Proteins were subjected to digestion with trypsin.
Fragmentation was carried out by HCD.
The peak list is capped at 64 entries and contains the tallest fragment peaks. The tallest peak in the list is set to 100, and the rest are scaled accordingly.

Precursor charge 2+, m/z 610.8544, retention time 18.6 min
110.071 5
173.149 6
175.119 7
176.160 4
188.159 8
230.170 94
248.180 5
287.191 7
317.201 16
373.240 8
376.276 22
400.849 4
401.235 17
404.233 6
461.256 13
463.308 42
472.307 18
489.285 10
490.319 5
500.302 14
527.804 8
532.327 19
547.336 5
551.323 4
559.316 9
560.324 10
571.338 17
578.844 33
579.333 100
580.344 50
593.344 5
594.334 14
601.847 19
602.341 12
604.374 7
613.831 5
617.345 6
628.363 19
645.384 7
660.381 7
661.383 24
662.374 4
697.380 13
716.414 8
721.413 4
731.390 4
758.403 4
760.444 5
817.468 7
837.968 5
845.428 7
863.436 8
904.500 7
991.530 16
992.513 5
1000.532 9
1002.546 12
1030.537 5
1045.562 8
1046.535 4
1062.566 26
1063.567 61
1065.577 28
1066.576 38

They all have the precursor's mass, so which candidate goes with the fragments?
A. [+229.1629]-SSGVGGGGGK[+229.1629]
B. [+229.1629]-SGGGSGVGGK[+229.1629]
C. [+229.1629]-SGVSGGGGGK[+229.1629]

Choice A ([+229.1629]-SSGVGGGGGK[+229.1629]).

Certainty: firm, 99%
Annotation: 376.276 -> y1, 490.319 -> y3, 547.336 -> y4, 661.383 -> y6, 760.444 -> y7, 817.468 -> y8, 904.500 -> y9, 317.201 -> b1, 404.233 -> b2, 461.256 -> b3, 560.324 -> b4, 617.345 -> b5, 731.390 -> b7, 845.428 -> b9, 472.307 -> y3-H2O, 532.327 -> a4, 601.847 -> precursor-H2O++, 602.341 -> precursor-NH3++, 230.170 -> intact tag